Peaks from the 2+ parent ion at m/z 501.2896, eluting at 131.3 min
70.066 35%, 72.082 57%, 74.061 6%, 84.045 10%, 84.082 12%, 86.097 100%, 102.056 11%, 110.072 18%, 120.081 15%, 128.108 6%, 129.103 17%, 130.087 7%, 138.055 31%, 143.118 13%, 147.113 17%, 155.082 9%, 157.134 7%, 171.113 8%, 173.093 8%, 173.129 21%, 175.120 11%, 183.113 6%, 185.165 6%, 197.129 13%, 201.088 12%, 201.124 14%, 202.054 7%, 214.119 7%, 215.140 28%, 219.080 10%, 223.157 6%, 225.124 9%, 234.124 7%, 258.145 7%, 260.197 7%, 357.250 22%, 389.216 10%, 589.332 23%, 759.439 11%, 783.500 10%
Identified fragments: 147.113 is y1 | 260.197 is y2 | 357.250 is y3 | 783.500 is y7 | 219.080 is b2 | 129.103 is y1-H2O | 130.087 is y1-NH3 | 155.082 is b2-CH4SO | 70.066 is imm. P | 84.045 is imm. E-H2O | 84.082 is imm. K-NH3 | 86.097 is imm. L/I | 102.056 is imm. E
Shortlist:
  AM[Oxidation]AILEPLK, probability 80%

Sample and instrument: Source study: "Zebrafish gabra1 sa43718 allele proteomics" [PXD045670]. Derived from Danio rerio. Sample conditions: material: whole brain homogenate. Digestion of the proteins employed trypsin. Tandem mass spectra were obtained on Q Exactive.